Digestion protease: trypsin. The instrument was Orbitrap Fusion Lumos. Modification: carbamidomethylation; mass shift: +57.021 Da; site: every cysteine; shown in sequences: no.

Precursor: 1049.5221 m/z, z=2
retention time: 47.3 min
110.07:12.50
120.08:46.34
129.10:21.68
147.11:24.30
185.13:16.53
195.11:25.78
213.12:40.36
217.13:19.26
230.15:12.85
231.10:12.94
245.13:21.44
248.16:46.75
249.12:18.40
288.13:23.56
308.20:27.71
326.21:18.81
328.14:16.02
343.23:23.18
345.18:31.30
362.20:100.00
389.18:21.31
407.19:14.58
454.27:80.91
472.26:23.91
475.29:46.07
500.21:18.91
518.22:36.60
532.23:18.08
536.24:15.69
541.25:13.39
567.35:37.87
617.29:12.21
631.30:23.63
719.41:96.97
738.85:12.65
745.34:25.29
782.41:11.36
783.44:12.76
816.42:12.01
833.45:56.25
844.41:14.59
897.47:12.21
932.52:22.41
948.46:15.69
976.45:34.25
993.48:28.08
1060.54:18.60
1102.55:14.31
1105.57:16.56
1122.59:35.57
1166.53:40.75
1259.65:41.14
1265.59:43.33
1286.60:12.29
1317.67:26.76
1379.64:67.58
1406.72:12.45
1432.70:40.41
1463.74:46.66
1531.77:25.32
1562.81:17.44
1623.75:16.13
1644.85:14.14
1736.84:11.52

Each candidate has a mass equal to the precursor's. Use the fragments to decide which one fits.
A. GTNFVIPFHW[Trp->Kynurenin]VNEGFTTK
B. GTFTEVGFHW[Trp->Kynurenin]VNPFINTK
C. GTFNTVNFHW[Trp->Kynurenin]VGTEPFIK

B.

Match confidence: fairly confident
Peak identities: 147.11 -> y1 | 248.16 -> y2 | 362.20 -> y3 | 475.29 -> y4 | 719.41 -> y6 | 833.45 -> y7 | 932.52 -> y8 | 1122.59 -> y9 | 1259.65 -> y10 | 1406.72 -> y11 | 1463.74 -> y12 | 1562.81 -> y13 | 407.19 -> b4 | 536.24 -> b5 | 976.45 -> b9 | 1166.53 -> b10 | 1265.59 -> b11 | 1379.64 -> b12 | 738.85 -> b13 2+ | 1623.75 -> b14 | 1736.84 -> b15 | 129.10 -> y1-H2O | 230.15 -> y2-H2O | 345.18 -> y3-NH3 | 816.42 -> y7-NH3 | 1105.57 -> y9-NH3 | 288.13 -> b3-H2O | 389.18 -> b4-H2O | 518.22 -> b5-H2O | 617.29 -> b6-H2O | 948.46 -> a9 | 217.13 -> int PF-CO | 231.10 -> int TE | 245.13 -> int PF | 249.12 -> int TF | 328.14 -> int HW[Trp->Kynurenin] | 472.26 -> int NPFI | 532.23 -> int GFHW[Trp->Kynurenin] | 541.25 -> int HW[Trp->Kynurenin]VN | 110.07 -> immonium H | 120.08 -> immonium F